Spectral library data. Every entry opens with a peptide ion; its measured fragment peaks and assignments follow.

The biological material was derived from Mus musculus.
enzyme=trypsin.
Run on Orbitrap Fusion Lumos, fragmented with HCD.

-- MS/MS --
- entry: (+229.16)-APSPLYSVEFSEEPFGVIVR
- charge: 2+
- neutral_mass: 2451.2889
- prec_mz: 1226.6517
120.081 -> I=0.07 F immonium
136.076 -> I=0.05 Y immonium
167.081 -> I=0.05 PS-H2O internal
173.149 -> I=0.05
175.119 -> I=0.23 y1
178.201 -> I=0.25
183.149 -> I=0.14 PL-CO internal
185.092 -> I=0.06 PS internal
186.153 -> I=0.06
188.159 -> I=0.08
211.144 -> I=0.11 PL internal
217.133 -> I=0.07
230.170 -> I=1.00 intact tag
264.134 -> I=0.08
273.213 -> I=0.56 a1
301.207 -> I=0.72 b1
302.150 -> I=0.12 PFG internal
367.234 -> I=0.07
373.224 -> I=0.13
374.208 -> I=0.11 PLY internal
387.272 -> I=0.06 y3
395.229 -> I=0.09 PSPL internal
398.260 -> I=0.10 b2
401.218 -> I=0.14 PFGV internal
443.229 -> I=0.06
457.298 -> I=0.19 a3
461.240 -> I=0.07 SPLY internal
464.261 -> I=0.06
485.293 -> I=0.29 b3
514.303 -> I=0.11 PFGVI internal
543.362 -> I=0.08 y5
551.258 -> I=0.05
558.292 -> I=0.05 y10-NH3++
667.435 -> I=0.17 a5
695.430 -> I=0.23 b5
770.456 -> I=0.11 y7-NH3
787.483 -> I=1.00 y7
830.498 -> I=0.14 a6
858.492 -> I=0.22 b6
898.516 -> I=0.05 y8-H2O
916.525 -> I=0.32 y8
927.515 -> I=0.08 b7-H2O
932.483 -> I=0.07
945.524 -> I=0.19 b7
1016.595 -> I=0.05 a8
1044.594 -> I=0.13 b8
1045.567 -> I=0.15 y9
1132.601 -> I=0.30 y10
1145.643 -> I=0.05 a9
1173.635 -> I=0.19 b9
1201.690 -> I=0.05
1202.694 -> I=0.06
1279.668 -> I=0.50 y11
1320.705 -> I=0.10 b10
1390.703 -> I=0.06 y12-H2O
1407.739 -> I=0.06 b11
1408.712 -> I=0.47 y12
1507.780 -> I=0.25 y13
1536.774 -> I=0.07 b12
1594.812 -> I=0.54 y14
1665.822 -> I=0.14 b13
1757.876 -> I=0.33 y15
1870.958 -> I=0.10 y16
1968.012 -> I=0.27 y17
Confidence in the match: very high, 99%

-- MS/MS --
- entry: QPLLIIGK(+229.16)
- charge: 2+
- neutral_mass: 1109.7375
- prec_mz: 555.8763
120.081 -> I=0.03
136.076 -> I=0.03
173.150 -> I=0.01
175.119 -> I=0.01
176.160 -> I=0.01
178.199 -> I=0.05
178.206 -> I=0.05
180.113 -> I=0.09
181.097 -> I=0.04
183.149 -> I=0.04 PL-CO internal
198.124 -> I=0.02 a2
199.181 -> I=0.15 LL-CO internal
208.108 -> I=0.37 b2-H2O
209.092 -> I=0.06 b2-NH3
211.144 -> I=0.06 PL internal
226.119 -> I=0.03 b2
227.176 -> I=0.08 LL internal
230.170 -> I=0.19 intact tag
276.171 -> I=0.03
294.182 -> I=0.20
303.182 -> I=0.01
321.193 -> I=0.10 b3-H2O
322.176 -> I=0.12 b3-NH3
324.229 -> I=0.05 PLL internal
339.203 -> I=0.08 b3
340.260 -> I=0.02 LLI internal
376.276 -> I=0.17 y1
390.240 -> I=0.01
406.282 -> I=0.06
407.266 -> I=0.24
433.298 -> I=0.81 y2
434.277 -> I=0.18 b4-H2O
435.260 -> I=0.10 b4-NH3
437.313 -> I=0.02 PLLI internal
452.286 -> I=0.02 b4
457.298 -> I=0.01
459.243 -> I=0.01
505.319 -> I=0.01
519.366 -> I=0.04
545.379 -> I=0.01
546.382 -> I=1.00 y3
546.871 -> I=0.30 p-H2O++
547.361 -> I=0.06 p-NH3++
595.293 -> I=0.01
643.362 -> I=0.01
659.466 -> I=0.53 y4
660.445 -> I=0.02 b6-H2O
685.410 -> I=0.01
772.549 -> I=0.20 y5
780.420 -> I=0.01
799.451 -> I=0.01
885.633 -> I=0.24 y6
934.608 -> I=0.03
935.606 -> I=0.05
937.618 -> I=0.04
938.615 -> I=0.04
Confidence in the match: very high, 99%

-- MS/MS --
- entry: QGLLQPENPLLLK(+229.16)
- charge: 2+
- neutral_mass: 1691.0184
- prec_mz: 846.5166
120.081 -> I=0.11
136.076 -> I=0.09
158.092 -> I=0.05 a2
168.077 -> I=0.10 b2-H2O
169.060 -> I=0.05 b2-NH3
171.113 -> I=0.06 GL internal
175.119 -> I=0.05
178.198 -> I=0.09
178.204 -> I=0.30
183.149 -> I=0.05 PL-CO internal
186.087 -> I=0.19 b2
211.144 -> I=0.05 PL internal
227.102 -> I=0.08 PE internal
230.170 -> I=0.60 intact tag
242.150 -> I=0.12 LQ internal
271.177 -> I=0.09 a3
281.161 -> I=0.14 b3-H2O
282.145 -> I=0.19 b3-NH3
284.197 -> I=0.06 GLL internal
297.119 -> I=0.07
299.171 -> I=0.64 b3
301.244 -> I=0.11
324.228 -> I=0.08 PLL internal
325.187 -> I=0.07 NPL internal
329.239 -> I=0.18
341.146 -> I=0.26 PEN internal
367.234 -> I=0.12
372.281 -> I=0.19
376.276 -> I=0.72 y1
382.208 -> I=0.05
394.245 -> I=0.10 b4-H2O
395.229 -> I=0.10 b4-NH3
412.255 -> I=0.09 b4
438.198 -> I=0.05 PENP internal
452.177 -> I=0.05
464.238 -> I=0.09
473.256 -> I=0.05
489.360 -> I=0.65 y2
522.303 -> I=0.08 b5-H2O
523.288 -> I=0.09 b5-NH3
548.360 -> I=0.05
551.282 -> I=0.08 PENPL internal
560.361 -> I=0.24
572.324 -> I=0.05
602.444 -> I=0.42 y3
647.341 -> I=0.04
664.367 -> I=0.07 PENPLL internal
673.445 -> I=0.07
685.407 -> I=0.07
715.529 -> I=0.10 y4
812.581 -> I=0.97 y5
813.497 -> I=0.05
814.446 -> I=0.06
817.478 -> I=0.08
869.456 -> I=0.05
884.519 -> I=0.05
894.487 -> I=0.06
909.599 -> I=0.05 y6-NH3
926.623 -> I=0.26 y6
973.565 -> I=0.06
1055.664 -> I=0.07 y7
1066.635 -> I=0.10
1152.719 -> I=1.00 y8
1263.750 -> I=0.09 y9-NH3
Confidence in the match: very high, 99%

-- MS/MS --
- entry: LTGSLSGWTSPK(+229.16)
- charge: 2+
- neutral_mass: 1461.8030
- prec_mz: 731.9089
142.123 -> I=0.03
145.061 -> I=0.02 GS internal
152.107 -> I=0.01
159.076 -> I=0.02 TG internal
159.092 -> I=0.07 W immonium
173.128 -> I=0.03 SL-CO internal
178.201 -> I=0.02
187.144 -> I=0.06 a2
197.128 -> I=0.03 b2-H2O
201.123 -> I=0.03 SL internal
215.139 -> I=0.09 b2
216.113 -> I=0.01 GW-CO internal
228.098 -> I=0.10 TGS-H2O internal
230.170 -> I=0.15 intact tag
240.134 -> I=0.05 GSL-H2O internal
244.108 -> I=0.02 GW internal
246.108 -> I=0.07 TGS internal
254.150 -> I=0.06 b3-H2O
255.207 -> I=0.02
257.150 -> I=0.01
258.145 -> I=0.02 GSL internal
270.145 -> I=0.01
272.161 -> I=0.01 b3
283.202 -> I=0.02
296.161 -> I=0.02
297.120 -> I=0.01
313.187 -> I=0.03
314.171 -> I=0.04
323.172 -> I=0.03
327.167 -> I=0.02
331.140 -> I=0.03 SGW internal
331.198 -> I=0.04 a4
341.182 -> I=0.12 b4-H2O
345.177 -> I=0.02 GSLS internal
359.193 -> I=0.06 b4
376.276 -> I=0.21 y1
383.193 -> I=0.02
409.245 -> I=0.01
410.204 -> I=0.03
414.177 -> I=0.02
426.272 -> I=0.03
427.255 -> I=0.01
428.214 -> I=0.03
432.188 -> I=0.01 SGWT internal
436.256 -> I=0.01
444.282 -> I=0.03
446.225 -> I=0.01
467.225 -> I=0.02
472.326 -> I=0.02
473.329 -> I=1.00 y2
485.236 -> I=0.02
500.251 -> I=0.01
542.350 -> I=0.05 y3-H2O
560.361 -> I=0.37 y3
625.387 -> I=0.02
643.398 -> I=0.03 y4-H2O
661.409 -> I=0.48 y4
847.487 -> I=0.15 y5
886.499 -> I=0.02 y6-H2O
904.509 -> I=0.26 y6
973.530 -> I=0.04 y7-H2O
991.540 -> I=0.33 y7
1104.624 -> I=0.06 y8
1248.679 -> I=0.03 y10
Confidence in the match: very high, 99%